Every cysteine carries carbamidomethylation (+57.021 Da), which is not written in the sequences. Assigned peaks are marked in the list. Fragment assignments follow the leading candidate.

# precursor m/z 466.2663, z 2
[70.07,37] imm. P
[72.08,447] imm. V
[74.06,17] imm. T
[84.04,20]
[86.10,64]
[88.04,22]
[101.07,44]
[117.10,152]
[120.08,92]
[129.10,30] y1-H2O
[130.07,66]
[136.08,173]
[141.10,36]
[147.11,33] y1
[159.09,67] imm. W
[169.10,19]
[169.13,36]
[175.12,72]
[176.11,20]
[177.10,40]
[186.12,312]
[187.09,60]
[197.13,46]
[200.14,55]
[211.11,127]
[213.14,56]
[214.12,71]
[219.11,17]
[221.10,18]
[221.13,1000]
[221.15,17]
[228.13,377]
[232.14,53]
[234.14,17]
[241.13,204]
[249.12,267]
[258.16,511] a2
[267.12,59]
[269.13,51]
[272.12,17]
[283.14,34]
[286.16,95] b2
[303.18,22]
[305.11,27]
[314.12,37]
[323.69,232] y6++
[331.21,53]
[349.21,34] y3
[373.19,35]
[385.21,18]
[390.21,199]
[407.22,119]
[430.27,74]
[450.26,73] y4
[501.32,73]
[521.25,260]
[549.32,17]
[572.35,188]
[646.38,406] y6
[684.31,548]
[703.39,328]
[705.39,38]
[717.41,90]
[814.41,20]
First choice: WVPVTTTK, probability 98%
Mods: none; Calculated monoisotopic mass: 930.5175 Da; Precursor error: +0.6 ppm; Backbone bonds with an ion: 4 of 7; Protein: non-specific serine/threonine protein kinase (PSYICH_LOCUS4557, A0A9P0CR31); Residues: 3896-3903; Organism: Psylliodes chrysocephalus; Residues the ladder does not order: W1-V2, P3-V4
Likely also present: TFYMSAGR (2+), giving 175.12 is y1, 232.14 is y2, 249.12 is b2, 303.18 is y3, 390.21 is y4, 521.25 is y5, 684.31 is y6

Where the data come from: Material from Psylliodes chrysocephalus was analysed. Recorded for this sample: material: whole body, adult females (pool of 4). Proteolytic enzyme: trypsin. The instrument was Q Exactive, and the fragmentation method was HCD.